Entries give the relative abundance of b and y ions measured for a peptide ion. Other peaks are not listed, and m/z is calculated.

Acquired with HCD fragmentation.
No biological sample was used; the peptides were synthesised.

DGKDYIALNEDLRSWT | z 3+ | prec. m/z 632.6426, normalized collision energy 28
(763.362,100%) = b7
(777.389,52%) = y6
(1020.474,49%) = y8
(692.325,43%) = b6
(662.362,34%) = y5
(906.432,34%) = y7
(120.066,30%) = y1
(579.241,26%) = b5
(876.446,26%) = b8
(549.278,21%) = y4
(795.892,16%) = b14++
(382.185,12%) = b7++
(416.178,12%) = b4
(752.376,12%) = b13++
(560.269,7%) = b10++
(510.741,6%) = y8++
(888.931,6%) = b15++
(1133.559,6%) = y9
(301.151,5%) = b3
(990.489,5%) = b9
(438.727,4%) = b8++
(567.283,4%) = y9++
(306.145,3%) = y2
(346.666,3%) = b6++
(495.748,3%) = b9++
(1204.596,3%) = y10
(1234.559,3%) = b11
(393.177,2%) = y3
(453.719,1%) = y7++
(617.783,1%) = b11++

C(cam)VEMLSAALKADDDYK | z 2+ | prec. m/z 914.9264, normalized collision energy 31
(389.149,100%) = b3
(1196.579,86%) = y11
(310.176,68%) = y2
(260.106,45%) = b2
(520.189,41%) = b4
(1309.663,36%) = y12
(854.389,32%) = y7
(726.294,27%) = y6
(967.473,27%) = y8
(1038.510,27%) = y9
(1109.547,27%) = y10
(147.113,23%) = y1
(785.377,23%) = y14++
(1440.704,23%) = y13
(540.230,18%) = y4
(425.203,14%) = y3
(633.273,14%) = b5
(720.856,14%) = y13++
(598.793,5%) = y11++
(655.257,5%) = y5
(720.305,5%) = b6
(862.380,5%) = b8

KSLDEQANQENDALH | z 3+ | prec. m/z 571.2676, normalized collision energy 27
(569.268,100%) = y5
(698.310,84%) = y6
(701.346,74%) = b6
(772.384,73%) = b7
(156.077,69%) = y1
(507.746,39%) = b9++
(886.427,32%) = b8
(573.288,31%) = b5
(455.225,30%) = y4
(351.177,28%) = b6++
(444.245,27%) = b4
(443.717,26%) = b8++
(826.369,26%) = y7
(340.198,22%) = y3
(269.161,20%) = y2
(940.412,19%) = y8
(386.695,16%) = b7++
(329.218,15%) = b3
(470.710,15%) = y8++
(413.688,14%) = y7++
(1014.485,12%) = b9
(572.267,9%) = b10++
(1011.449,7%) = y9
(216.134,6%) = b2
(285.138,5%) = y5++
(506.228,4%) = y9++
(287.148,3%) = b5++
(349.659,2%) = y6++

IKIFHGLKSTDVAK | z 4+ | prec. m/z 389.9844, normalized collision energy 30
(528.296,100%) = y10++
(601.830,97%) = y11++
(147.113,81%) = y1
(218.150,68%) = y2
(620.325,61%) = y6
(317.218,58%) = y3
(481.949,55%) = y13+++
(658.372,55%) = y12++
(459.766,45%) = y9++
(918.525,39%) = y9
(533.293,32%) = y5
(432.245,29%) = y4
(748.420,29%) = y7
(352.533,23%) = y10+++
(439.250,23%) = y12+++
(696.419,23%) = b6
(242.186,19%) = b2
(374.714,19%) = y7++
(348.713,13%) = b6++
(401.556,13%) = y11+++
(620.856,13%) = b11++
(414.240,10%) = b11+++
(355.270,6%) = b3
(431.256,6%) = y8++
(470.942,6%) = b13+++

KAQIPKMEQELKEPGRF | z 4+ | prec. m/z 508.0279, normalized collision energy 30
(476.262,100%) = y4
(166.086,59%) = y1
(605.304,41%) = y5
(634.336,41%) = y16+++
(441.282,26%) = b4
(682.337,26%) = y11++
(794.911,26%) = y13++
(238.634,24%) = y4++
(423.745,21%) = y7++
(733.399,18%) = y6
(518.617,15%) = b13+++
(530.277,15%) = y13+++
(592.311,15%) = b10++
(746.385,12%) = y12++
(367.203,9%) = y6++
(552.296,9%) = y9++
(616.817,9%) = y10++
(648.853,9%) = b11++
(328.198,6%) = b3
(379.209,6%) = y3
(610.657,6%) = y15+++
(851.453,6%) = y14++
(200.139,3%) = b2
(399.239,3%) = b7++
(463.760,3%) = b8++
(538.335,3%) = b5
(712.900,3%) = b12++
(846.483,3%) = y7

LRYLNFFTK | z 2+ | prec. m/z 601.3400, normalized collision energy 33
(807.451,100%) = b6
(660.383,73%) = b5
(248.160,65%) = y2
(954.520,60%) = b7
(147.113,46%) = y1
(1055.567,21%) = b8
(395.229,17%) = y3
(528.287,10%) = b8++
(546.340,10%) = b4
(932.488,10%) = y7
(270.192,8%) = b2
(404.229,8%) = b6++
(330.695,6%) = b5++
(542.297,6%) = y4
(433.256,4%) = b3
(656.340,4%) = y5
(769.424,2%) = y6

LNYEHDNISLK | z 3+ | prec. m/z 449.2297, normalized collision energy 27
(616.799,100%) = y10++
(559.777,68%) = y9++
(413.725,39%) = y7++
(826.442,23%) = y7
(147.113,19%) = y1
(689.383,17%) = y6
(347.229,16%) = y3
(228.134,15%) = b2
(478.246,13%) = y8++
(955.484,12%) = y8
(600.288,10%) = b10++
(260.197,8%) = y2
(574.356,8%) = y5
(886.369,5%) = b7
(460.313,4%) = y4
(772.326,2%) = b6
(1086.485,2%) = b9

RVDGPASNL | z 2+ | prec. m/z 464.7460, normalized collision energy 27
(596.315,100%) = b6
(797.390,65%) = b8
(428.225,57%) = b4
(683.347,57%) = b7
(371.204,44%) = b3
(132.102,34%) = y1
(263.143,27%) = b5++
(246.145,23%) = y2
(333.177,14%) = y3
(342.177,9%) = b7++
(256.177,8%) = b2
(298.661,7%) = b6++

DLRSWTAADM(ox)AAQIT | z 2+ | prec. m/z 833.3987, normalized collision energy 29
(582.261,100%) = b10++
(617.780,64%) = b11++
(1305.589,50%) = b12
(1016.480,47%) = b9
(901.453,40%) = b8
(1433.648,39%) = b13
(830.416,34%) = b7
(508.743,33%) = b9++
(653.298,27%) = b12++
(233.150,25%) = y2
(759.378,25%) = b6
(658.331,22%) = b5
(1163.515,22%) = b10
(1234.552,21%) = b11
(773.870,16%) = b14++
(120.066,13%) = y1
(717.328,13%) = b13++
(385.219,12%) = b3
(361.208,10%) = y3
(451.230,8%) = b8++
(472.251,5%) = b4
(415.711,3%) = b7++

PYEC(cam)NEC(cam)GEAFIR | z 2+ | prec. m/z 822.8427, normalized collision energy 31
(1384.562,100%) = y11
(1255.519,90%) = y10
(852.403,89%) = y7
(261.123,81%) = b2
(1095.489,62%) = y9
(692.373,54%) = y6
(390.166,53%) = b3
(175.119,52%) = y1
(506.309,49%) = y4
(981.446,48%) = y8
(1547.625,40%) = y12
(288.203,22%) = y2
(435.271,20%) = y3
(550.197,17%) = b4
(635.351,12%) = y5
(793.282,8%) = b6

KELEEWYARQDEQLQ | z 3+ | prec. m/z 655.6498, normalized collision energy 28
(147.076,100%) = y1
(853.394,94%) = b13++
(909.936,54%) = b14++
(789.365,28%) = b12++
(260.160,24%) = y2
(854.402,24%) = y13++
(797.860,19%) = y12++
(724.844,18%) = b11++
(815.393,8%) = b6
(629.314,7%) = b5
(500.271,3%) = b4
(603.301,3%) = b9++
(371.229,2%) = b3
(667.330,2%) = b10++
(388.219,1%) = y3
(408.200,1%) = b6++